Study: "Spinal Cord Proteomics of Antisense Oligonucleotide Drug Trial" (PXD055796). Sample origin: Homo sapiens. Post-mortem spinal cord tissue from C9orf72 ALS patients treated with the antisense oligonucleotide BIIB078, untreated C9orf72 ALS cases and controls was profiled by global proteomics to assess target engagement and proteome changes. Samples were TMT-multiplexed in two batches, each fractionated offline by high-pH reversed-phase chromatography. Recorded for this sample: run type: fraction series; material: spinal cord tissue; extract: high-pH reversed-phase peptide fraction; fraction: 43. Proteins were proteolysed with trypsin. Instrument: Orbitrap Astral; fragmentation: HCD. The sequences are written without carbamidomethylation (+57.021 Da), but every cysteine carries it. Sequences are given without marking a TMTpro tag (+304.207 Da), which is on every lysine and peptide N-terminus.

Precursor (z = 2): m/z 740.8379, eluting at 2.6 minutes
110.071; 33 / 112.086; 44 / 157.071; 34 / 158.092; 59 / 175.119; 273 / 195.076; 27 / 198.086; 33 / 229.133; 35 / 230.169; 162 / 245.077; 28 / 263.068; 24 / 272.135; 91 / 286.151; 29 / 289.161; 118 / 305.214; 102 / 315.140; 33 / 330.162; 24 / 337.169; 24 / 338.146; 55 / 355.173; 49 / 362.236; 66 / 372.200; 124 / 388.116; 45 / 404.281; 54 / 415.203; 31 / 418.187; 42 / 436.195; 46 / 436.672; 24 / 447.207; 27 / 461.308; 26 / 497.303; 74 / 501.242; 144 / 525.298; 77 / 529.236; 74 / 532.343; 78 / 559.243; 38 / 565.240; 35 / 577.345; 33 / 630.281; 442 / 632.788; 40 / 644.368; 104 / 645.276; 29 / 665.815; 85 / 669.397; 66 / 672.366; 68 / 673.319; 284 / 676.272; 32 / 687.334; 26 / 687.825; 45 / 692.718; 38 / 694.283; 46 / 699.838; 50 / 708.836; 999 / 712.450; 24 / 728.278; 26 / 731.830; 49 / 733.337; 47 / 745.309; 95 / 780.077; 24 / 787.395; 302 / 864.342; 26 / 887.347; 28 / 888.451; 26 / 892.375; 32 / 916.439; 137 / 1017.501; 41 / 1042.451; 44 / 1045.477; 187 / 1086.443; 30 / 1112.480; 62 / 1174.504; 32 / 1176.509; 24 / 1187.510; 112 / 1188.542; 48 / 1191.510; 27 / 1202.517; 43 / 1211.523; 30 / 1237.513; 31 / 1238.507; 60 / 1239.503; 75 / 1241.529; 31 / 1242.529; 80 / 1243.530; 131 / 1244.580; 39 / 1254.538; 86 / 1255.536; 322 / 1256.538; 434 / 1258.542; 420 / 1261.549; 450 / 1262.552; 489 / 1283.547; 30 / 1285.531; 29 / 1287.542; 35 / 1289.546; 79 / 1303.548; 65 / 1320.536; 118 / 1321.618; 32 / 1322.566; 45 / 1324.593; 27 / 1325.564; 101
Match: GYFDEEM(ox)NR - 99%
Calculated monoisotopic mass: 1479.6625 Da
Precursor error: -0.8 ppm
Bonds covered: 8 of 8
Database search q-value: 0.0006
Observed mass: 1479.661 Da
Peak identities:
- y1, 175.119
- y2, 289.161
- y3, 436.195
- y4, 565.240
- y5, 694.283
- b1, 362.236
- b2, 525.298
- b3, 672.366
- b4, 787.395
- b5, 916.439
- b6, 1045.477
- y1-17, 158.092
- y2-17, 272.135
- y3-64, 372.200
- y3-18, 418.187
- y4-64, 501.242
- y5-64, 630.281
- y5-18, 676.272
- y6-64, 745.309
- y7-64, 892.375
- b7-18, 1174.504
- a2, 497.303
- a3, 644.368
- precursor-64^2+, 708.836
- precursor-18^2+, 731.830
- imm R-17, 112.086
- tag ion, 305.214